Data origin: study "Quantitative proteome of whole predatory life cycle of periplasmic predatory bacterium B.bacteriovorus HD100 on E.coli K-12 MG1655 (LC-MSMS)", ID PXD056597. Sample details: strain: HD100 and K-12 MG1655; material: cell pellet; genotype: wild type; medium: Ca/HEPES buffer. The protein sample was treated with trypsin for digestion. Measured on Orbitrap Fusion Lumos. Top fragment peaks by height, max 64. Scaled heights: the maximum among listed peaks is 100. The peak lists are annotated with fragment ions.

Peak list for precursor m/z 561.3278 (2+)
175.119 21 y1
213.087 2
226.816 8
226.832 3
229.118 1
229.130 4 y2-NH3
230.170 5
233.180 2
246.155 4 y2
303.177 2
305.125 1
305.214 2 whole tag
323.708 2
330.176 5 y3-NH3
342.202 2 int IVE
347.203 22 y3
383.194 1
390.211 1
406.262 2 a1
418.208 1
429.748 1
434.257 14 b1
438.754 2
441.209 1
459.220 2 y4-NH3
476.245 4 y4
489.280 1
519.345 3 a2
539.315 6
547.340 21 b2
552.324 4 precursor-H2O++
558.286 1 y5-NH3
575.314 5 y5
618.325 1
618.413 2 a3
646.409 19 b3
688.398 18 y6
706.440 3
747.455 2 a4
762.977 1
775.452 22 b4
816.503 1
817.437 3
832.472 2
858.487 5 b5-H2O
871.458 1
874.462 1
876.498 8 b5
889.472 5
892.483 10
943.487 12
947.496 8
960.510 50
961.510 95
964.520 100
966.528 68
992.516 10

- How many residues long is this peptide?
  Residues: 7.

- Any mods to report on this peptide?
  Modified: yes (a TMTpro tag on the N-terminus).

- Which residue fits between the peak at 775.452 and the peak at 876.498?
  Delta = 101.046; match: threonine (T) (residue mass 101.048).

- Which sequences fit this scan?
  1. [+304.2071]-EIVETAR: 99%

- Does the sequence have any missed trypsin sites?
  None were missed.